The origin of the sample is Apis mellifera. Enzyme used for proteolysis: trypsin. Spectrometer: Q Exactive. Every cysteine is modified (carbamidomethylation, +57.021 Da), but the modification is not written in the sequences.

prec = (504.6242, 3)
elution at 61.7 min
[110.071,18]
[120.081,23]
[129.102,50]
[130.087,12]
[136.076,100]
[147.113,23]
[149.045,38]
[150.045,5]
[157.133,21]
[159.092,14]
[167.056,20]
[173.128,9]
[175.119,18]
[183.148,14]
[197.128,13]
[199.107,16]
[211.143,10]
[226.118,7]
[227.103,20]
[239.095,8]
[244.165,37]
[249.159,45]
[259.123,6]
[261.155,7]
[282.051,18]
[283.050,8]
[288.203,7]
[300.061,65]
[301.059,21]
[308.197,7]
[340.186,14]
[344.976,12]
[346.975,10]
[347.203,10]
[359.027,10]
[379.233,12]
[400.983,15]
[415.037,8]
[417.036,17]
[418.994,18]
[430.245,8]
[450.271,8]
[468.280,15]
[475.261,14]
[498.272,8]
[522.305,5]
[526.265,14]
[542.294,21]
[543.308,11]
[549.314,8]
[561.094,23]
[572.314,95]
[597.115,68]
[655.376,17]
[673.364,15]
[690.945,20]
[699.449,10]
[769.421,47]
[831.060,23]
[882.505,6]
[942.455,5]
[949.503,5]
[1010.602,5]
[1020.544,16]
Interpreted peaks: 136.076 imm Y | 157.133 a2 | 175.119 y1 | 308.197 internal IPP | 347.203 y3 | 379.233 b4 | 475.261 y4 | 542.294 internal PPLAY | 572.314 y5 | 655.376 internal PPLAYL | 673.364 y6 | 769.421 y7-NH3 | 949.503 y8 | 1020.544 y9
Best match: AIPPLAYLTPQATR
Assignment confidence: 99%
Mods: none
Precursor mass error: +0.0 ppm
Share of listed intensity explained: 32%
Bond coverage: 8 of 13
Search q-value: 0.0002
Taxon: Apis mellifera